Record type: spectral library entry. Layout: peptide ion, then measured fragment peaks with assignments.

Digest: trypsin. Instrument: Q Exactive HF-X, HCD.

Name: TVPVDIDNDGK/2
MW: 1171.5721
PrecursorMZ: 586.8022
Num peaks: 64
101.073 117
128.084 35
129.068 71
129.104 195 y1-H2O
130.088 52 y1-NH3
136.078 64
146.095 92
147.115 97 y1
169.136 775
173.131 966 a2
175.122 47
186.126 51 y2-H2O
187.147 64
197.131 353
199.183 36
201.126 277 b2
204.137 276 y2
211.125 42
212.106 53
215.143 55
219.120 52
228.138 36
230.116 51
239.117 125
240.101 171
245.080 39
257.128 94
305.187 61
312.160 213 PVD internal
313.158 50
323.140 130
340.164 66
341.150 351
358.176 40
362.209 104
397.250 35 b4
408.231 112
409.225 35
425.250 41
426.241 94
433.210 118 y4
436.225 115
453.253 49
454.235 137
463.258 134
486.742 999 y9^2
534.296 74
540.276 66 PVDID internal
548.237 143 y5
566.337 43
569.314 139
570.306 178
573.309 35
578.828 685
591.318 670
661.326 152 y6
704.404 418
728.390 44
769.346 87
776.353 759 y7
817.487 153
875.423 250 y8
918.538 265
972.477 472 y9
Probability correct: 99%

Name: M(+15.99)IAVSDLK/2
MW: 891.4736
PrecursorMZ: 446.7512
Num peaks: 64
102.057 98
104.055 167 M immonium
120.083 281
129.104 465 y1-H2O
130.088 199 y1-NH3
136.078 999
141.105 101
143.120 104
147.046 74
147.115 490 y1
169.136 308
171.115 151
172.118 235
175.122 152
185.168 566
187.147 190
199.184 829
201.090 78
213.164 110
217.140 674
219.117 89
227.179 137
230.085 256
233.135 854 a2
245.136 168
247.111 85
260.201 620 y2
261.130 171 b2
292.134 148
332.168 210 b3
335.155 98
340.204 66
373.176 76 AVSD internal
373.226 86
374.245 139
378.223 119
406.178 200
414.750 197 parent-CH4SO^2
444.262 93
462.263 191 y4
491.272 68
496.247 151
504.251 70
535.237 191
561.331 182 y5
565.266 214
569.301 117 b6-CH4SO
582.356 66
591.337 68
592.337 153
617.335 71
632.371 590 y6
648.323 478
665.372 715
676.409 101
679.402 145
680.294 735
721.377 72
745.454 65 y7
755.441 163
761.407 67
778.418 234
779.442 71
793.378 123
Probability correct: 99%

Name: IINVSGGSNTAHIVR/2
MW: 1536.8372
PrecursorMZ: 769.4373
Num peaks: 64
122.060 42
143.121 60
169.100 28
171.115 75
175.121 125 y1
178.056 37
186.127 283 NV-CO internal
187.147 42
199.183 387 a2
210.028 347
212.024 41
214.122 159 NV internal
215.143 30
217.419 37
227.179 298 b2
228.138 93 IN internal
272.165 35
274.192 98 y2
300.951 39
301.156 51 NVS internal
327.206 61 INV internal
341.188 45
341.224 749 b3
355.200 34
359.196 28
387.277 77 y3
395.271 27
396.230 32
412.298 143 a4
440.293 128 b4
524.339 100 y4
527.328 50 b5
549.794 139 y11^2
564.295 39
573.300 37
595.380 62 y5
599.328 64 y12^2
604.314 38
631.306 28
647.844 46 y13-NH3^2
656.352 264 y13^2
687.327 63
696.429 48 y6
712.902 65
718.382 60
760.929 93 parent-NH3^2
761.421 50
810.469 65 y7
845.407 56
849.117 39
897.506 82 y8
954.526 119 y9
960.430 94
962.499 34
963.511 38
964.487 97
1011.547 440 y10
1080.571 29 y11-H2O
1081.558 53 y11-NH3
1098.581 999 y11
1151.592 38 b12
1197.651 169 y12
1261.602 27
1311.700 224 y13
Probability correct: 99%

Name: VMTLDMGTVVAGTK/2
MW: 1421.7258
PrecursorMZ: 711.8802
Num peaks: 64
104.055 161 M immonium
110.073 76
120.083 86
129.104 120 y1-H2O
136.078 93
143.120 60 VA-CO internal
147.115 130 y1
155.084 59
155.120 576
157.136 64
171.115 63 VA internal
175.122 150
185.168 314
187.147 435 TL-CO internal
197.131 56 TL-H2O internal
203.124 999 a2
213.163 165
215.142 265 TL internal
216.102 78
231.120 603 b2
233.098 118 MT internal
243.137 167
244.097 69
288.142 54
305.187 168 y3
314.162 243
330.171 229 TLD internal
332.168 358 b3
345.109 112
373.226 60
376.224 299 y4
399.247 88
403.237 64
427.245 67 b4-H2O
444.266 92
461.213 67 MTLD internal
475.294 211 y5
535.297 58
542.273 65 b5-H2O
557.352 64
574.364 97 y6
665.870 70
670.436 123
675.414 84 y7
704.380 66
732.436 480 y8
772.430 104
783.523 101
800.437 78
819.443 79
833.487 78
836.951 104
854.560 130
861.497 75
863.477 339 y9
872.469 156
922.995 423
932.529 63
963.492 84
978.506 686 y10
982.616 191
1076.573 55
1091.591 244 y11
1192.641 412 y12
Probability correct: 99%